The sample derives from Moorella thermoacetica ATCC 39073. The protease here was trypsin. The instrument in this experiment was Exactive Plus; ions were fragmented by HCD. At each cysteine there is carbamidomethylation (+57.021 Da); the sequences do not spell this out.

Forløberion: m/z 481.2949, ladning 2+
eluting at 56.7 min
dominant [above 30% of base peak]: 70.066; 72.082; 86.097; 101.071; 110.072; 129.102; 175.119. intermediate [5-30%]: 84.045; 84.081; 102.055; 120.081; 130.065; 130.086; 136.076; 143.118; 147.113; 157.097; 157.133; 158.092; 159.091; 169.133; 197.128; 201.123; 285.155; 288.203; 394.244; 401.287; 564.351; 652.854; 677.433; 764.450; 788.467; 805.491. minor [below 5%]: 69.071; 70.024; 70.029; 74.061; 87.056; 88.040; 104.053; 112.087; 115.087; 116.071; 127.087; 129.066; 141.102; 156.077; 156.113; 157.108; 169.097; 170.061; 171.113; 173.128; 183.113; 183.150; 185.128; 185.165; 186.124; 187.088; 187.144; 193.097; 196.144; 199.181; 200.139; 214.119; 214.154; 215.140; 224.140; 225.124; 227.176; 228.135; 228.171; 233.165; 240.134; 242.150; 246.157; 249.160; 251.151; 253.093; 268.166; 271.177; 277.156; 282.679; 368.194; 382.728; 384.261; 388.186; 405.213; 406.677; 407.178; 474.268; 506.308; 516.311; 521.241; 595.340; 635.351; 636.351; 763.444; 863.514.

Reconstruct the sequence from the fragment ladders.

The precursor sits at m/z 481.2949 with charge 2+, so the neutral mass is 960.575 Da.

y ions: C-terminus first, starting mass water plus a proton (19.018):
y1 175.119: +156.101 = R
y2 288.203: +113.084 = L/I
y3 401.287: +113.084 = L/I
y4 564.351: +163.064 = Y
y5 677.433: +113.082 = L/I
y6 805.491: +128.058 = Q
From the last y ion to the whole peptide (MH+): 156.09 = a gap (could be R, or G + V, in either order)

The b-ion series, read from the N-terminus, with a start of 1.007 (one proton):
b ion 157.097: +156.090 = a gap (could be R, or G + V, in either order)
b ion 285.155: +128.058 = Q

That gives (156.090 Da)QLYLLR; these steps do not settle the rest. I and L are not distinguished.

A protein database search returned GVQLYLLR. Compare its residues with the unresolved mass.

Gap 156.090 -> GV (156.090)
The peptide's calculated mass is 960.576 Da.

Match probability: 0.99
Peak identities: 175.119 y1 +R, 288.203 y2 +L, 401.287 y3 +L, 564.351 y4 +Y, 282.679 y4^2, 677.433 y5 +L, 805.491 y6 +Q, 157.097 b2 +GV, 285.155 b3 +Q, 157.108 y1-H2O, 158.092 y1-NH3, 271.177 y2-NH3, 384.261 y3-NH3, 788.467 y6-NH3, 129.102 a2, 199.181 internal LL-CO, 200.139 internal VQ-CO, 214.154 internal QL-CO, 227.176 internal LL, 228.135 internal VQ, 242.150 internal QL, 249.160 internal LY-CO, 277.156 internal LY, 405.213 internal QLY, 72.082 imm V, 84.045 imm Q-NH3, 86.097 imm L/I, 101.071 imm Q, 112.087 imm R-NH3, 136.076 imm Y